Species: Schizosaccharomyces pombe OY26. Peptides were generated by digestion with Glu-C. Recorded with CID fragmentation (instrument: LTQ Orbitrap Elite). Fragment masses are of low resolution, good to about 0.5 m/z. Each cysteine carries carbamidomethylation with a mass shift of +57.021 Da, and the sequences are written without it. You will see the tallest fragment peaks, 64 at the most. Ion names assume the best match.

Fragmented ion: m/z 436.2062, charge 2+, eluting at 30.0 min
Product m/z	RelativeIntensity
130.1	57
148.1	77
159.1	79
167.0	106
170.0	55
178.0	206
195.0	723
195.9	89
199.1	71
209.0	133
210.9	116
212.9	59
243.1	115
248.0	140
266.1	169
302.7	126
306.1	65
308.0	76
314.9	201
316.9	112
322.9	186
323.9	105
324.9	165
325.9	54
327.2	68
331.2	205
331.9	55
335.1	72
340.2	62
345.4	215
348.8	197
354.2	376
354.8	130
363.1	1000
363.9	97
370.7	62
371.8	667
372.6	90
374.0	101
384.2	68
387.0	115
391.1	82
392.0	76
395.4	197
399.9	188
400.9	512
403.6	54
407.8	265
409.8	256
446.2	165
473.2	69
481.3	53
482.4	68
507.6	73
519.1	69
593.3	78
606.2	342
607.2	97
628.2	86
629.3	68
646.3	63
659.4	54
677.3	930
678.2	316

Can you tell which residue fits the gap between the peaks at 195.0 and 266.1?
The gap amounts to 71.1; the matching residue is alanine (A) at residue mass 71.0.

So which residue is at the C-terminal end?
Residue: glutamate (E).

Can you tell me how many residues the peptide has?
Length: 8 residues.

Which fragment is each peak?
y1 +E = 148.1, y3 +WG = 391.1, y4 +K = 519.1, y5 +S = 606.2, y6 +A = 677.3, y7^2 +H = 407.8, b2 +GH = 195.0, b3 +A = 266.1, b5 +SK = 481.3, y1-H2O = 130.1, y6-H2O = 659.4, b3-H2O = 248.0, b4-H2O = 335.1, a2 = 167.0, immonium W = 159.1, y5 M+1 = 607.2, y6 M+1 = 678.2

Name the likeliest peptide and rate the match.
{"GHASKWGE": 0.99}

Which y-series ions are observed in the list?
y1, y3, y4, y5, y6 and y7.

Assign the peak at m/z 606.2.
The ion at m/z 606.2 is y5, corresponding to the last 5 residues (SKWGE), charge 1+.

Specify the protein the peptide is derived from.
RNA polymerase II degradation factor 1 (def1, O43024), residues 118 to 125.

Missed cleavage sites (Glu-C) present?
Count: 0.